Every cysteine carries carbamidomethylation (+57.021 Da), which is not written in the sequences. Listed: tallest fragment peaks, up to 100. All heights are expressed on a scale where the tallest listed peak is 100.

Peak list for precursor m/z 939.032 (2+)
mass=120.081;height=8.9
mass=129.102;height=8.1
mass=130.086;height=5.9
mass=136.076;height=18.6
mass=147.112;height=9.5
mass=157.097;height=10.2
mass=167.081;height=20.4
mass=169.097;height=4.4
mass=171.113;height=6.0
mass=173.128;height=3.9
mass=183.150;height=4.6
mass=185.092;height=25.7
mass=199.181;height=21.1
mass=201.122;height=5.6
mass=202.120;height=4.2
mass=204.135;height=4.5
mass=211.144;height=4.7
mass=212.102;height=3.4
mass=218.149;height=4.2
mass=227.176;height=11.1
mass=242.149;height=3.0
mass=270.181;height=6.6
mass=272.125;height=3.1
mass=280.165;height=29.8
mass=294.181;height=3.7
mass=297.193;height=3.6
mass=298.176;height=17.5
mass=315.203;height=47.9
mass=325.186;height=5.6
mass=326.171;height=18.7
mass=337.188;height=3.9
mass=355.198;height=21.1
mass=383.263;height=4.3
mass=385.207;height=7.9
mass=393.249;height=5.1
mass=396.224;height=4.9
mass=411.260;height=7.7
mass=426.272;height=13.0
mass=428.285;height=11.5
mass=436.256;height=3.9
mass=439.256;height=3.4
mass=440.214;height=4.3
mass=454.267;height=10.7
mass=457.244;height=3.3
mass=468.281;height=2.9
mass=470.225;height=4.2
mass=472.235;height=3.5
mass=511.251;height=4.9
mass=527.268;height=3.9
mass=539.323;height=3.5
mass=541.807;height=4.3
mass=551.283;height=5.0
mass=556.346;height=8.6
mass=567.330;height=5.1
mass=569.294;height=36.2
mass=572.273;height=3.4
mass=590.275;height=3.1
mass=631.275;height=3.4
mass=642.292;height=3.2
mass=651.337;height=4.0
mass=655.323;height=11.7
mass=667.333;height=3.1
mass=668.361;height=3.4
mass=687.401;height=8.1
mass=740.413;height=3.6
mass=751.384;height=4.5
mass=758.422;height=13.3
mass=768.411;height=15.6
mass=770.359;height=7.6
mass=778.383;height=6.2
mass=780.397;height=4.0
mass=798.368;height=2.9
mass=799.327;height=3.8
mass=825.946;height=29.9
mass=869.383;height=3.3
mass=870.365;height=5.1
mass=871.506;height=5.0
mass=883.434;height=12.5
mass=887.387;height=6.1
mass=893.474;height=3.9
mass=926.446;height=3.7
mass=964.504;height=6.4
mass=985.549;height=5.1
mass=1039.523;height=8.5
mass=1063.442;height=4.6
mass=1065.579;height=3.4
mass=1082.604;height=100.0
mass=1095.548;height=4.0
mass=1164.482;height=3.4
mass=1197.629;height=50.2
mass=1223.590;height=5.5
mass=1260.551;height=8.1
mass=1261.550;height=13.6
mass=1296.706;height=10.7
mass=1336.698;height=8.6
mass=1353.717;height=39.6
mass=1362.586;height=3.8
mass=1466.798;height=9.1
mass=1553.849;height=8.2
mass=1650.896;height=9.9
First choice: LLPSLGVDPNLAMQLPAK, 99%
Calculated mass: 1876.0492 Da | Intensity explained: 69% | Cleavages seen: 14 of 17 | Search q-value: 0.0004 | Protein match: Bifunctional inhibitor/plant lipid transfer protein/seed storage helical domain-containing protein (OLEA9_A013899, A0A8S0QC24) | Organism: Olea europaea | Observed mass: 1876.049 Da | Order not fixed by the main ion series: P3-S4, A12-M13
Peak annotations:
m/z 129.102: y1-H2O
m/z 130.086: y1-NH3
m/z 147.112: y1
m/z 157.097: int GV
m/z 167.081: int PS-H2O
m/z 169.097: int PA
m/z 171.113: int LG
m/z 183.150: int LP-CO
m/z 185.092: int PS
m/z 199.181: a2
m/z 201.122: y2-NH3
m/z 211.144: int LP
m/z 212.102: int PN
m/z 218.149: y2
m/z 227.176: b2
m/z 242.149: int QL
m/z 270.181: int LGV
m/z 272.125: int GVD
m/z 297.193: y3-H2O
m/z 298.176: y3-NH3
m/z 315.203: y3
m/z 325.186: int PNL
m/z 355.198: int PSLG
m/z 383.263: a4
m/z 385.207: int LGVD
m/z 393.249: b4-H2O
m/z 396.224: int PNLA
m/z 411.260: b4
m/z 428.285: y4
m/z 440.214: int DPNL
m/z 454.267: int PSLGV
m/z 527.268: int PNLAM
m/z 539.323: y5-NH3
m/z 541.807: y10(2+)
m/z 556.346: y5
m/z 569.294: int PSLGVD
m/z 655.323: int PNLAMQ
m/z 668.361: y13-H2O(2+)
m/z 758.422: y7
m/z 768.411: y15-H2O(2+)
m/z 825.946: y16(2+)
m/z 871.506: y8
m/z 985.549: y9
m/z 1065.579: y10-NH3
m/z 1082.604: y10
m/z 1197.629: y11
m/z 1296.706: y12
m/z 1336.698: y13-NH3
m/z 1353.717: y13
m/z 1466.798: y14
m/z 1650.896: y16

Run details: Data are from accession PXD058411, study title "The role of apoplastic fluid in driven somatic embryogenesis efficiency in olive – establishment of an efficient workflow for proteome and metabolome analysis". Biological source: Olea europaea subsp. europaea. The sample: strain: cultivar Galega vulgar, embryogenic line; material: conditioned culture medium (secretome). Digestion protease: trypsin. Mass spectrometer: Orbitrap Exploris 240.